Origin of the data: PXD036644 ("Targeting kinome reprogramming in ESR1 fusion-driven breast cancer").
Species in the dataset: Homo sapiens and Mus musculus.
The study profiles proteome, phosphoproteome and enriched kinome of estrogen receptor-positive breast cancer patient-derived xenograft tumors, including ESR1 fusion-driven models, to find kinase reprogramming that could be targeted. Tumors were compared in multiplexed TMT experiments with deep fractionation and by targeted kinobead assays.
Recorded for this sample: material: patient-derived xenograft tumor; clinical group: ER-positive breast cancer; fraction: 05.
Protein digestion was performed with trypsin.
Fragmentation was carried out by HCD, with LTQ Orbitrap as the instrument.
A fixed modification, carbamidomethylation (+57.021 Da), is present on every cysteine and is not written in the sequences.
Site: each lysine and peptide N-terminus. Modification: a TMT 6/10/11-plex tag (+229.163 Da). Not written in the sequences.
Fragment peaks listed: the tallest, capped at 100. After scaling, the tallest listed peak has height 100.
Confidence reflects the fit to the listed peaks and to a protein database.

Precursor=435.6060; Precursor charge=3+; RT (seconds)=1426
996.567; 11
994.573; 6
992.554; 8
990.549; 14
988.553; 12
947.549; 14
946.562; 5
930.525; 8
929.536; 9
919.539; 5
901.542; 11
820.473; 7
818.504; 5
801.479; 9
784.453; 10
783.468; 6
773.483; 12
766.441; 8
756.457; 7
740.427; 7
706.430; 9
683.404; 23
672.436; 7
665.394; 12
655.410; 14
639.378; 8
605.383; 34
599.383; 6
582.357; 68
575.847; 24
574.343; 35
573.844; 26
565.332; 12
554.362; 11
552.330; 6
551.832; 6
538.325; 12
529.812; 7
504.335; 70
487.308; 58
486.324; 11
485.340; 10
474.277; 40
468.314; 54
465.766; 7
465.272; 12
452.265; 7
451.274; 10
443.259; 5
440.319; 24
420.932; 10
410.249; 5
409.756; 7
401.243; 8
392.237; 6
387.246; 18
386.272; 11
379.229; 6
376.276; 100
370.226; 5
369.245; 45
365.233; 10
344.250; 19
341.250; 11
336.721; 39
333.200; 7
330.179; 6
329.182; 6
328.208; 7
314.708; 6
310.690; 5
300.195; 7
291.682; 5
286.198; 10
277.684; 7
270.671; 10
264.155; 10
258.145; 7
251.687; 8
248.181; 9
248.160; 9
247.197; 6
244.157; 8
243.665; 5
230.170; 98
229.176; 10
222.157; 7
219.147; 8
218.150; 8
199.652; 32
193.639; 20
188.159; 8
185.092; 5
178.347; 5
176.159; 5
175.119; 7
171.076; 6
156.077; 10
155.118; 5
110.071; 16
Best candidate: RVNTTQK (99%)
Monoisotopic mass: 1303.7978 Da | Precursor error: -1.2 ppm | Intensity explained: 47% | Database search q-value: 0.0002 | Residues the ladder does not order: none
Annotation: 376.28 = y1 | 504.34 = y2 | 605.38 = y3 | 706.43 = y4 | 820.47 = y5 | 919.54 = y6 | 386.27 = b1 | 193.64 = b1 2+ | 485.34 = b2 | 599.38 = b3 | 300.20 = b3 2+ | 801.48 = b5 | 401.24 = b5 2+ | 929.54 = b6 | 465.27 = b6 2+ | 486.32 = y2-H2O | 487.31 = y2-NH3 | 244.16 = y2-NH3 2+ | 451.27 = y6-H2O 2+ | 468.31 = b2-NH3 | 582.36 = b3-NH3 | 291.68 = b3-NH3 2+ | 683.40 = b4-NH3 | 783.47 = b5-H2O | 784.45 = b5-NH3 | 392.24 = b5-H2O 2+ | 773.48 = a5 | 901.54 = a6 | 230.17 = cleaved tag